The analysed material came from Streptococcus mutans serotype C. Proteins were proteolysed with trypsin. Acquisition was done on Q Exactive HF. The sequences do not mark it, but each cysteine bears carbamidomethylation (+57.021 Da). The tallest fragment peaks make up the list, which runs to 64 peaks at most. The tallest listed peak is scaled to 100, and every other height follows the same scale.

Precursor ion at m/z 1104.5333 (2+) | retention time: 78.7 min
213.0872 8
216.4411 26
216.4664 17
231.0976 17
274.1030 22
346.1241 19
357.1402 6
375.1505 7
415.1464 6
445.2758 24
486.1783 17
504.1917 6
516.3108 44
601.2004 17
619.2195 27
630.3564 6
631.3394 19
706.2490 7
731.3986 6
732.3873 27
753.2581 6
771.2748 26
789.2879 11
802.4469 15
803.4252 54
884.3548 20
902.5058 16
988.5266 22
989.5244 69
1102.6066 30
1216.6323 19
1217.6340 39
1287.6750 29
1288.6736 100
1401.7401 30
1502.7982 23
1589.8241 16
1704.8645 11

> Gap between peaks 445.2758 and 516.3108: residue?
The peaks are 71.0350 apart, matching alanine (A) with residue mass 71.0371.

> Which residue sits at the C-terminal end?
Lysine, written K.

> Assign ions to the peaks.
y4	445.2758
y5	516.3108
y6	631.3394
y7	732.3873
y8	803.4252
y10	989.5244
y11	1102.6066
y12	1217.6340
y13	1288.6736
y15	1502.7982
y16	1589.8241
y17	1704.8645
b3	274.1030
b4	375.1505
b5	504.1917
b6	619.2195
b7	706.2490
b4-H2O	357.1402
b5-H2O	486.1783
b8-H2O	789.2879
int(ET-H2O)	213.0872
int(ET)	231.0976
int(TED)	346.1241

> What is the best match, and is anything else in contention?
1) SGETEDSTIADISVATN(deam)AGQIK, probability 0.98

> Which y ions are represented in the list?
y4, y5, y6, y7, y8, y10, y11, y12, y13, y15, y16 and y17.